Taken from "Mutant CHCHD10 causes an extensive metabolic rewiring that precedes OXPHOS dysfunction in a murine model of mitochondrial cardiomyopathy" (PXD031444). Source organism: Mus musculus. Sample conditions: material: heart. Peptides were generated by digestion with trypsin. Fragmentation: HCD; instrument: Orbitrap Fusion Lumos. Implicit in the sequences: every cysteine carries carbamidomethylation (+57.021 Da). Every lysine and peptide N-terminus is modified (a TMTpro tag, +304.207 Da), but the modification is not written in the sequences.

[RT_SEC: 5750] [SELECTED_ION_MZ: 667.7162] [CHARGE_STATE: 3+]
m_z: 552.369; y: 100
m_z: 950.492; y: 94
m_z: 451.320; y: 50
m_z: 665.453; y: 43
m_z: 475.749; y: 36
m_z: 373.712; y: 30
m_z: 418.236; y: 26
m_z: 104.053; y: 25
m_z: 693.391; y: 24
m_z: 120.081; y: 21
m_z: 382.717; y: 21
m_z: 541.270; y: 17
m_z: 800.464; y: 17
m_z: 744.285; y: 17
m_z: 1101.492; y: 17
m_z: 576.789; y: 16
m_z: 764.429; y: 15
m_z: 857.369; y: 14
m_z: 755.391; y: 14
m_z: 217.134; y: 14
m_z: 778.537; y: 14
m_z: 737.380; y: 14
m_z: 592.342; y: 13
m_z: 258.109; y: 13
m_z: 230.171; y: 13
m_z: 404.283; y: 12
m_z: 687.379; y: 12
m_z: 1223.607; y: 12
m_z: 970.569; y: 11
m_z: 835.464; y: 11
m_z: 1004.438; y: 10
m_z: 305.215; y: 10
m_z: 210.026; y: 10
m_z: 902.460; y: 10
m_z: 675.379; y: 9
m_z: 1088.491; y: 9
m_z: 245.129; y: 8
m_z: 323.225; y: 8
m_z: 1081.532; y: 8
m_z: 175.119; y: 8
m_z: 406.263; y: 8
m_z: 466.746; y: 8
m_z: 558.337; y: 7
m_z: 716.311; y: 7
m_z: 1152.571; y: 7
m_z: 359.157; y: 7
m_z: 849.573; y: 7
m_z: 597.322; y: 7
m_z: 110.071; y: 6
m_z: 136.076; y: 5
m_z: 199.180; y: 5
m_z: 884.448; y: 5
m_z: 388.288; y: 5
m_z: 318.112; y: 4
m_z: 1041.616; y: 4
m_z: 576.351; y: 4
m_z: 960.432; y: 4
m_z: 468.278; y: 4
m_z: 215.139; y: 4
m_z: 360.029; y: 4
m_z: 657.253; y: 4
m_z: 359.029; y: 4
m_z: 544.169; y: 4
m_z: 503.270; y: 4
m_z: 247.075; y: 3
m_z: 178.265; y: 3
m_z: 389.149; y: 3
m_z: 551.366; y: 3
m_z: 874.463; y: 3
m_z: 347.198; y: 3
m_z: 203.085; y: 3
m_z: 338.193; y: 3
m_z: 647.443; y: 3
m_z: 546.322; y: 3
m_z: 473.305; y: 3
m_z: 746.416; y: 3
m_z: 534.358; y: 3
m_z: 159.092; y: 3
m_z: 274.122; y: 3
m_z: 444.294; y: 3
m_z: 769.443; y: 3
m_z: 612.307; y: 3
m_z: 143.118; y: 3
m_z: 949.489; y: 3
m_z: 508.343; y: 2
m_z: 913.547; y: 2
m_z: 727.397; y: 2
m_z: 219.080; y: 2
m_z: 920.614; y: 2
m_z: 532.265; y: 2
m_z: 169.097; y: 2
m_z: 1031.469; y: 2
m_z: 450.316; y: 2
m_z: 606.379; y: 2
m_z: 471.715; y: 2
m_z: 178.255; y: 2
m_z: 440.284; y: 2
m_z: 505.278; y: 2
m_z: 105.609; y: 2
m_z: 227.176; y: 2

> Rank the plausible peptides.
- TWTAADMAALITK | firm, 99%

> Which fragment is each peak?
104.053 -> immonium M, 159.092 -> immonium W, 199.180 -> int LI-CO, 203.085 -> int MA, 215.139 -> int IT, 219.080 -> int DM-CO, 227.176 -> int LI, 247.075 -> int DM, 258.109 -> int AAD, 274.122 -> int MAA, 305.215 -> cleaved tag, 318.112 -> int ADM, 359.157 -> int TAAD, 389.149 -> int AADM, 406.263 -> b1, 451.320 -> y1, 534.358 -> y2-H2O, 552.369 -> y2, 592.342 -> b2, 647.443 -> y3-H2O, 665.453 -> y3, 675.379 -> b3-H2O, 693.391 -> b3, 746.416 -> b4-H2O, 764.429 -> b4, 778.537 -> y4, 835.464 -> b5, 849.573 -> y5, 920.614 -> y6, 950.492 -> b6, 1081.532 -> b7, 1152.571 -> b8, 1223.607 -> b9

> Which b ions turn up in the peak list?
b1, b2, b3, b4, b5, b6, b7, b8 and b9.